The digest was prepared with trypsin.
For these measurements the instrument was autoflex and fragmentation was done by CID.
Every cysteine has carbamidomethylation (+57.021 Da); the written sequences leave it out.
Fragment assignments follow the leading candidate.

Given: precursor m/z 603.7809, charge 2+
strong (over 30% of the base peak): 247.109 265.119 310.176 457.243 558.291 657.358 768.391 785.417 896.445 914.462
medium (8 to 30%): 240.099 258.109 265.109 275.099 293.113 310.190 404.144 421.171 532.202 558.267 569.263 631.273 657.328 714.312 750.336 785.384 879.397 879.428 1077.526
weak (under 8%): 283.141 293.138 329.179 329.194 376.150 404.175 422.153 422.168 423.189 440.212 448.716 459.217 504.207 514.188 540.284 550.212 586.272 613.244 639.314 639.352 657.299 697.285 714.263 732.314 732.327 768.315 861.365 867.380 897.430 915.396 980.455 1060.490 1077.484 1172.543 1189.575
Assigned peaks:
* 240.099 = internal EQ-H2O
* 258.109 = internal EQ
* 265.119 = a2+
* 275.099 = b2-H2O+
* 293.113 = b2+
* 310.176 = y2+
* 329.179 = y5++
* 404.144 = b3-H2O+
* 421.171 = internal YEQ
* 422.153 = b3+
* 440.212 = y3-NH3+
* 457.243 = y3+
* 532.202 = b4-H2O+
* 540.284 = y4-H2O+
* 550.212 = b4+
* 558.291 = y4+
* 631.273 = b5-H2O+
* 639.352 = y5-H2O+
* 657.358 = y5+
* 732.314 = b6-H2O+
* 750.336 = b6+
* 768.391 = y6-NH3+
* 785.417 = y6+
* 879.397 = b7-H2O+
* 896.445 = y7-H2O+
* 897.430 = y7-NH3+
* 914.462 = y7+
* 1060.490 = y8-NH3+
* 1077.526 = y8+
Putative peptide: EYEQVTFYK [0.99]
Modified residues: none
Formula: C57H79N11O18
Calculated mass: 1205.5605 Da
Matched intensity: 72%